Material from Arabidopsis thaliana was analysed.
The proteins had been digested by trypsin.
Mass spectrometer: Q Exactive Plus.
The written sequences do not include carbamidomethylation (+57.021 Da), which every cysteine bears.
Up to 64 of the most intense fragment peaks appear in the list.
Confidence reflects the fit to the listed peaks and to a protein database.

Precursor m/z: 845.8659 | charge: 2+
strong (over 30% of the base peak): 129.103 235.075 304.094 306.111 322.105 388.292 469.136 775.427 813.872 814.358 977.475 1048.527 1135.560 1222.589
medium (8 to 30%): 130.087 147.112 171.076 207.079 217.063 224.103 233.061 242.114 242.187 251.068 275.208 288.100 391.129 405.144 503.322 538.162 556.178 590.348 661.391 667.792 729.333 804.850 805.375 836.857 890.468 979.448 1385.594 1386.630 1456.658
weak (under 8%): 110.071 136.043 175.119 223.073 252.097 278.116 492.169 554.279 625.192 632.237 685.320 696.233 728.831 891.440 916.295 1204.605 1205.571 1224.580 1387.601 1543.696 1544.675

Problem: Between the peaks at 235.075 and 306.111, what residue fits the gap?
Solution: Peak-to-peak difference 71.036; matches alanine (A), residue mass 71.037.

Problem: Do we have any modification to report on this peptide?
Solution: Yes. What should be reported: oxidation on M1 and dioxidation on M4.

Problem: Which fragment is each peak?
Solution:
129.103: y1-18
130.087: y1-17
147.112: y1
171.076: b2-64
207.079: a2
217.063: b2-18
223.073: internal M[+31.9898]S-28
233.061: internal M[+31.9898]S-18
235.075: b2
242.114: b3-64
242.187: internal LK
251.068: internal M[+31.9898]S
275.208: y2
278.116: a3
288.100: b3-18
304.094: internal SAM[+31.9898]-18
306.111: b3
322.105: internal SAM[+31.9898]
388.292: y3
405.144: b4-64
469.136: b4
503.322: y4
538.162: b5-18
556.178: b5
590.348: y5
625.192: b6-18
661.391: y6
696.233: b7-18
728.831: y14^2
729.333: y14^2+i
775.427: y7
813.872: precursor-64^2
836.857: precursor-18^2
890.468: y8
916.295: b9
977.475: y9
1048.527: y10
1135.560: y11
1205.571: y12-17
1222.589: y12
1385.594: y13
1456.658: y14
1543.696: y15

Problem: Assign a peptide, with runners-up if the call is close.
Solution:
- M[+15.9949]SAM[+31.9898]SSASDNASDLKK - fairly high, 90%

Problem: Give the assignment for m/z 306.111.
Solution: The annotation at m/z 306.111 is b3, which stands for the first 3 residues (MSA), charge 1+.